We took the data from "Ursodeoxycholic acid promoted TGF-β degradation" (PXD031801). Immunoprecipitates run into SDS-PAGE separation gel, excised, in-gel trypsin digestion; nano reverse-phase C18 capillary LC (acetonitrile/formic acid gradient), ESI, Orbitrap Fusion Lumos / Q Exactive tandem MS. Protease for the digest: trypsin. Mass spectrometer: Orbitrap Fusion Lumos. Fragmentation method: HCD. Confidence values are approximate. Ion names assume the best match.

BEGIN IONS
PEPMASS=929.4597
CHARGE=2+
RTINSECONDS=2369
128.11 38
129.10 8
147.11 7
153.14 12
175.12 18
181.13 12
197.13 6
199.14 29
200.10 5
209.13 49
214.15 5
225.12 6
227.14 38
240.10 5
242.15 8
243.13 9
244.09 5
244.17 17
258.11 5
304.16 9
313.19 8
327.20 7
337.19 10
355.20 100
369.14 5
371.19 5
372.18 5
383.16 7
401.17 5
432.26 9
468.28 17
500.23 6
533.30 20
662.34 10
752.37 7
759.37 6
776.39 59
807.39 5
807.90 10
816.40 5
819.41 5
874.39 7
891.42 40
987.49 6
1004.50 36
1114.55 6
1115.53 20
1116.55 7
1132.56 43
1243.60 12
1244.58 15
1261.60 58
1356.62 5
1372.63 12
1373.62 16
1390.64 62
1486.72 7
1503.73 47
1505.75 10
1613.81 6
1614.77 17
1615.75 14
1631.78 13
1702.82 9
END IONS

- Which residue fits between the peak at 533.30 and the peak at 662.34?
  Gap: 129.04 | Match: glutamate (E) | Residue mass: 129.04

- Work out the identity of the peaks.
  175.12 [y1] | 304.16 [y2] | 432.26 [y3] | 533.30 [y4] | 662.34 [y5] | 776.39 [y6] | 891.42 [y7] | 1004.50 [y8] | 1132.56 [y9] | 1261.60 [y10] | 1390.64 [y11] | 1503.73 [y12] | 752.37 [y12++] | 1631.78 [y13] | 816.40 [y13++] | 1702.82 [y14] | 227.14 [b2] | 355.20 [b3] | 468.28 [b4] | 874.39 [y7-NH3] | 1114.55 [y9-H2O] | 1115.53 [y9-NH3] | 1243.60 [y10-H2O] | 1244.58 [y10-NH3] | 1372.63 [y11-H2O] | 1373.62 [y11-NH3] | 1614.77 [y13-NH3] | 807.39 [y13-H2O++] | 209.13 [b2-H2O] | 337.19 [b3-H2O] | 128.11 [a1] | 199.14 [a2] | 327.20 [a3] | 200.10 [internal AQ] | 214.15 [internal QL-CO] | 225.12 [internal LE-H2O] | 240.10 [internal EQ-H2O] | 242.15 [internal QL] | 243.13 [internal LE] | 244.09 [internal NE] | 258.11 [internal EQ] | 313.19 [internal AQL] | 371.19 [internal QLE] | 372.18 [internal LEE] | 500.23 [internal QLEE]

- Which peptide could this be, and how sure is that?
  [+42.0106]-IAQLEEQLDNETKER
Confidence: very likely
Other possibilities: none in contention